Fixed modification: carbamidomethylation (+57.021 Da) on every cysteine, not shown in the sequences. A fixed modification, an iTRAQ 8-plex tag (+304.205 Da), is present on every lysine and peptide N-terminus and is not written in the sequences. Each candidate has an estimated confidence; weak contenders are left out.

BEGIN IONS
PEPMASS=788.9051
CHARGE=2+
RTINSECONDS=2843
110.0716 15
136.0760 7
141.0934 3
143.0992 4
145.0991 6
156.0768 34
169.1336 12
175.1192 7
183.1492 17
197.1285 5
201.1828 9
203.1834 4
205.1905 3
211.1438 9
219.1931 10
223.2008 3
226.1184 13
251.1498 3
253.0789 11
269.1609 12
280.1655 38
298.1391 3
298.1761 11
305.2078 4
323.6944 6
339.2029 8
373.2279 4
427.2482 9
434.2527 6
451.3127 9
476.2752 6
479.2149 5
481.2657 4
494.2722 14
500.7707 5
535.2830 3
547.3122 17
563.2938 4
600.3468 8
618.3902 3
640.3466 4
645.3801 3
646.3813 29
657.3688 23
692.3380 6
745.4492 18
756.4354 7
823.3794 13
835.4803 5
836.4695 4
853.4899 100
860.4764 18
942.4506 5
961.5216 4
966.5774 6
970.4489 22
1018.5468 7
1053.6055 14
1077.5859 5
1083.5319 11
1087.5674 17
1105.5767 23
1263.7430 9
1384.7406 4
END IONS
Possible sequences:
1. EEEMFIPQLH (0.99)
Mods: only the fixed ones
Formula: C64[13C]7H109N16[15N]O21S
Mass error: +3.0 ppm
Explained intensity: 20%
Cleavages seen: 8 of 9
Protein match: Peptidase M24 domain-containing protein (C7M84_016421, A0A423SMZ4)
Residues: 353-362
Organism: Penaeus vannamei
Observed mass: 1575.796 Da
Termini: one end was not made by the enzyme
Order taken from the database: P7-Q8
Matched peaks: 110.07 is immonium H, 156.08 is y_1, 251.15 is y_2-H2O, 269.16 is y_2, 434.25 is b_1, 494.27 is y_4, 563.29 is b_2, 692.34 is b_3, 823.38 is b_4, 942.45 is a_5, 970.45 is b_5, 1083.53 is b_6

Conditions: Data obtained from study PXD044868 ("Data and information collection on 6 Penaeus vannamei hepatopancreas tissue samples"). organism=Penaeus vannamei. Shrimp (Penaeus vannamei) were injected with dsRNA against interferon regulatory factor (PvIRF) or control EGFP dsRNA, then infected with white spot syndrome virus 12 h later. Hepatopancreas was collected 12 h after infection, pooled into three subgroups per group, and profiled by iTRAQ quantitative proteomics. Conditions of this sample: material: hepatopancreas; treatment: white spot syndrome virus infection; time: 12 h post infection. Proteins were proteolysed with trypsin. Instrument: Q Exactive HF.